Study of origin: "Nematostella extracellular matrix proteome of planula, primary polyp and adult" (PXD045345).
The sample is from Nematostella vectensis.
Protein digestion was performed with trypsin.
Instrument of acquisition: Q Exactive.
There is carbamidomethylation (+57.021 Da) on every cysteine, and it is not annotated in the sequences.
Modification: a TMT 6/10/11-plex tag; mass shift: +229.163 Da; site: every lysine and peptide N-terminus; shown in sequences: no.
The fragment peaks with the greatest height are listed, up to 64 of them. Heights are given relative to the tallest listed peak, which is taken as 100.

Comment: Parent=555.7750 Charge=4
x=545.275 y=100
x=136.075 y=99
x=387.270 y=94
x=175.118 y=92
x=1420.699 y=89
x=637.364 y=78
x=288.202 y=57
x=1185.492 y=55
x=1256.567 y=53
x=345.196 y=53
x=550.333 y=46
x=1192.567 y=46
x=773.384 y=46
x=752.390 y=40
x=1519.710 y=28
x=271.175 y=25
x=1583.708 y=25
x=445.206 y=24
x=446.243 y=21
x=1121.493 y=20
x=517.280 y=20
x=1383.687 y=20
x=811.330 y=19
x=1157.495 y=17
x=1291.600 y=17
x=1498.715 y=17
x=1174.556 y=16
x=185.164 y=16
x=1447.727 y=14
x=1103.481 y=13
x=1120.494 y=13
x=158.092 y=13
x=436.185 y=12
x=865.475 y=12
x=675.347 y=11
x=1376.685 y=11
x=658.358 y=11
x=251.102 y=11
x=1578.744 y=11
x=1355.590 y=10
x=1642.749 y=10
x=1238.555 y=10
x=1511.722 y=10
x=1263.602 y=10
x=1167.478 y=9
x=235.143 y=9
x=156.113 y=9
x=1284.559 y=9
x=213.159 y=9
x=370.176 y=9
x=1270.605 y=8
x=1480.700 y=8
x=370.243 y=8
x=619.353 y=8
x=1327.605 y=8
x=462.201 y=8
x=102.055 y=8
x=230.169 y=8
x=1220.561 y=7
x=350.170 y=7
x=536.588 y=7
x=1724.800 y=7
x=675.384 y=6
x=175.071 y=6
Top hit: no confident match